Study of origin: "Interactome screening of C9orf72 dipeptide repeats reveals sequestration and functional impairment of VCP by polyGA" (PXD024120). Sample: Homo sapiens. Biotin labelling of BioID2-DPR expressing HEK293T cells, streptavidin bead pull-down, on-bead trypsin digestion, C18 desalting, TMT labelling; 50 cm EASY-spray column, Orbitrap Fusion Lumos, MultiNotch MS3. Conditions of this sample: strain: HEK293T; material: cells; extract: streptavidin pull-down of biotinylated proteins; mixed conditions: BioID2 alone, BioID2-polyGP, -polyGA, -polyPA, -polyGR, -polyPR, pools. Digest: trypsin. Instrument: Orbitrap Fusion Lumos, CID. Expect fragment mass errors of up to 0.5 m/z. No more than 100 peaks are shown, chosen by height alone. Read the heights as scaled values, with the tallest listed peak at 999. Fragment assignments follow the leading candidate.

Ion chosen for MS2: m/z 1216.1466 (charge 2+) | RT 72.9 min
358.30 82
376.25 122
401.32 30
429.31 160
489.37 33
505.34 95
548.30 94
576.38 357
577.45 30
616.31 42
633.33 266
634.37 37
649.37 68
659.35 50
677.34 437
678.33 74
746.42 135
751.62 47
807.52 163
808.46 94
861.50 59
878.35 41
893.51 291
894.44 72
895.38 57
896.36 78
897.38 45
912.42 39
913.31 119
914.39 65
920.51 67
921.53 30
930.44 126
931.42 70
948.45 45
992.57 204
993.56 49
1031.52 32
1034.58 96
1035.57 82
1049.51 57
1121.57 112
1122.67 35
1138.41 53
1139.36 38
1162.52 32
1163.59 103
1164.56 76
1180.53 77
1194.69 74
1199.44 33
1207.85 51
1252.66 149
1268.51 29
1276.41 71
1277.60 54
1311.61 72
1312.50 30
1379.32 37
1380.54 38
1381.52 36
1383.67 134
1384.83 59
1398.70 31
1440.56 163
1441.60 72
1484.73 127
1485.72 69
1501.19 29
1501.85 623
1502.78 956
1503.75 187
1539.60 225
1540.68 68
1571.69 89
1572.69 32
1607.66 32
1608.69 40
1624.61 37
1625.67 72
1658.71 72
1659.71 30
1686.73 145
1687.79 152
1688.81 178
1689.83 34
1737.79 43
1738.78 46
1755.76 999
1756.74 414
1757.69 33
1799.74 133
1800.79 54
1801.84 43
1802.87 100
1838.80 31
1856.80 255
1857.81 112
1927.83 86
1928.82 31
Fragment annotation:
* 376.25 = y1+
* 489.37 = y2+
* 807.52 = y5+
* 920.51 = y6+
* 1034.58 = y7+
* 1163.59 = y8+
* 1501.85 = y11+
* 751.62 = y11++
* 930.44 = b8+
* 1268.51 = b11+
* 358.30 = y1-H2O+
* 1484.73 = y11-NH3+
* 992.57 = y15-H2O++
* 912.42 = b8-H2O+
* 913.31 = b8-NH3+
* 808.46 = y5+ isotope
* 914.39 = b8-NH3+ isotope
* 921.53 = y6+ isotope
* 931.42 = b8+ isotope
* 1164.56 = y8+ isotope
* 1485.72 = y11-NH3+ isotope
Interpretation: VNESSLNWPQLENIGNFIK[TMT6plex] [almost certain]
Modified residues: a TMT 6/10/11-plex tag on K19 | Monoisotopic mass: 2430.2746 Da | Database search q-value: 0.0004 | Source protein: Calponin-3 (CNN3, Q15417) | Protein positions: 73-91 | Observed mass: 2430.279 Da | Residues the ladder does not order: V1-W8, P9-L11, G15-F17